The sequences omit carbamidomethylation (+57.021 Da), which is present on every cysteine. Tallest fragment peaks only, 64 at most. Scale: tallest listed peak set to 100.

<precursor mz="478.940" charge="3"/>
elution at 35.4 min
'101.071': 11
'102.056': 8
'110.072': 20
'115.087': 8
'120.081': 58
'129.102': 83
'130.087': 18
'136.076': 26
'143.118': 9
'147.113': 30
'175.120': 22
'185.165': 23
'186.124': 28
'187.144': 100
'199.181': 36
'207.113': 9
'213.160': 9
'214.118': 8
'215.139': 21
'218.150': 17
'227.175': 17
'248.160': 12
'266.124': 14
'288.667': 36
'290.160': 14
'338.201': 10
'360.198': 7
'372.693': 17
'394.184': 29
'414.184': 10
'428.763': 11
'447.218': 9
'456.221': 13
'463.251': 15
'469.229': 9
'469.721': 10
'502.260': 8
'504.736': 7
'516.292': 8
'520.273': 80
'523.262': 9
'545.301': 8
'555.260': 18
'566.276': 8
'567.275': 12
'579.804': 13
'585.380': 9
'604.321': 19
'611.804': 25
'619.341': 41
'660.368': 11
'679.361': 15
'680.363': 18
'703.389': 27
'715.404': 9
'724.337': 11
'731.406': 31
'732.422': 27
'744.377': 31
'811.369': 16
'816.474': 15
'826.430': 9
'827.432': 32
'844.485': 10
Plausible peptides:
1) AGHQPIVLVGGGTTK | high, 99%
Theoretical neutral mass: 1433.7991 Da
Share of listed intensity explained: 36%
Backbone bonds with an ion: 9 of 14
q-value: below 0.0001
Protein: Tyrosine--tRNA ligase (Esi_0053_0006, D8LPN5)
Protein positions: 171-185
Organism: Ectocarpus siliculosus
Order taken from the database: A1-H3, P5-I6, G11-T13
Assigned peaks: 101.07 a2, 110.07 imm(H), 129.10 y1-18, 130.09 y1-17, 147.11 y1, 214.12 internal-VGG, 248.16 y2, 266.12 b3, 394.18 b4, 463.25 y5, 502.26 y6-18, 520.27 y6, 604.32 b6, 619.34 y7, 703.39 b7, 715.40 y8-17, 732.42 y8, 816.47 b8

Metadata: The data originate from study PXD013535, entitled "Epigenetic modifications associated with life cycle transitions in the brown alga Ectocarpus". The biological material was derived from Ectocarpus siliculosus. Sample details: strain: Ec32; material: histones from isolated nuclei; extract: acid-extracted histones, SDS-PAGE gel band, protease digest. Proteolysis: trypsin. How were the spectra acquired? On Q Exactive HF-X, using HCD.